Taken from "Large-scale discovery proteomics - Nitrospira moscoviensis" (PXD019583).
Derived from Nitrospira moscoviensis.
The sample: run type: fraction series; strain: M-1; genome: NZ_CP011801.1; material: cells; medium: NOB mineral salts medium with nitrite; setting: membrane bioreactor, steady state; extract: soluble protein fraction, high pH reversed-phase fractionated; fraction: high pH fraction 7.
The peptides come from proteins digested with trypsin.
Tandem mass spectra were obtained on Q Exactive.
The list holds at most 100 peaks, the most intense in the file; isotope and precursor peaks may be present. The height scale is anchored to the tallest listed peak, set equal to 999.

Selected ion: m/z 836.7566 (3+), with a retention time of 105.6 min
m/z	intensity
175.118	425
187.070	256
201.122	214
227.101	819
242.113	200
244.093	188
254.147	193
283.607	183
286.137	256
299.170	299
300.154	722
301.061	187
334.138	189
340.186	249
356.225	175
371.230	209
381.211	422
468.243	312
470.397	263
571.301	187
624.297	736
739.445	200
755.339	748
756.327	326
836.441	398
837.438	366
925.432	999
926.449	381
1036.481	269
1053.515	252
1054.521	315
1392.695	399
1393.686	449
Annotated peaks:
y(3) +YAK 381.211
y(6) +GGE 624.297
y(7) +M 755.339
y(9) +GI 925.432
y(10) +Q 1053.515
y(13) +PEL 1392.695
b(2) +AD 187.070
b(3) +L 300.154
b(6) +LTG 571.301
y(2)-NH3 201.122
y(10)-NH3 1036.481
internal PE 227.101
internal GGE 244.093
internal VGE 286.137
internal LQG 299.170
internal GEF 334.138
internal PEL 340.186
internal TGIV 371.230
internal PELQ 468.243
y(10) isotope 1054.521
Assignment: ADLLTGIVGEFPELQGIMGGEYAK
Posterior probability: 90%
Modifications: none
Calculated mass: 2507.2618 Da
Explained intensity: 68%
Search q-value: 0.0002
Species: Nitrospira moscoviensis
Precursor neutral mass: 2507.248 Da